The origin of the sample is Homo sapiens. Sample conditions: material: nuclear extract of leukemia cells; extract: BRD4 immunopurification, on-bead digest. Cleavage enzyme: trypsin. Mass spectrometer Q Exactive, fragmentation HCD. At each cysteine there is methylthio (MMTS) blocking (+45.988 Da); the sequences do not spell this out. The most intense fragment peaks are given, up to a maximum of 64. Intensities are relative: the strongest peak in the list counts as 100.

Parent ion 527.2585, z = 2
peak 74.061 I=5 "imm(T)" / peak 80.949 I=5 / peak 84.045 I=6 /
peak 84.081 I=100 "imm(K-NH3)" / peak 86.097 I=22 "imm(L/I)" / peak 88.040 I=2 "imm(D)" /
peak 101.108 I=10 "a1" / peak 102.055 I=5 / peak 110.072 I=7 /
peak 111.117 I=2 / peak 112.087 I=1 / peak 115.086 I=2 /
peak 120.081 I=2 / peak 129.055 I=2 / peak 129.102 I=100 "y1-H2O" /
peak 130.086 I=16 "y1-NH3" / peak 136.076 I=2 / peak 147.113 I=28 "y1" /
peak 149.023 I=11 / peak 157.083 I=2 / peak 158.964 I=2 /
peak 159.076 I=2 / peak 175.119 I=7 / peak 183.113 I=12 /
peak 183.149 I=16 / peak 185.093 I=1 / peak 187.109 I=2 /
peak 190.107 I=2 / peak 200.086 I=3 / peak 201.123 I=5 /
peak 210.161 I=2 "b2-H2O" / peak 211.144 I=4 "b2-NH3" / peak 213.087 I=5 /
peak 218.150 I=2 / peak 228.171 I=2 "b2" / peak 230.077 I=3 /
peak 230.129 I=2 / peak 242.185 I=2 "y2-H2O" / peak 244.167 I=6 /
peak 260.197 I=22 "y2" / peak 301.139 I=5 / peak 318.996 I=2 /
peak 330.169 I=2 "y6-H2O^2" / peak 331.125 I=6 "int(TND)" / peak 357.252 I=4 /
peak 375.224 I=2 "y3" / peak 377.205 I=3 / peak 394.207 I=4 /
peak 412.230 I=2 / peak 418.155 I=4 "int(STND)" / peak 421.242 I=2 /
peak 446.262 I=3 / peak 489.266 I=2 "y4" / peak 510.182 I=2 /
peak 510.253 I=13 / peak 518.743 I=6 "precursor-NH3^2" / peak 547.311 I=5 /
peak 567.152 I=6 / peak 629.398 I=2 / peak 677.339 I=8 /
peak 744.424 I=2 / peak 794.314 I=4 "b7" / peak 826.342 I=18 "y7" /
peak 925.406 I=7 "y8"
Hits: {"KVCSTNDLK": 0.99}
Modifications: only the fixed ones
Molecular formula: C42H76N12O15S2
Calculated monoisotopic mass: 1052.4995 Da
Mass error: +2.8 ppm
Bonds covered: 6 of 8
Order taken from the database: C3-T5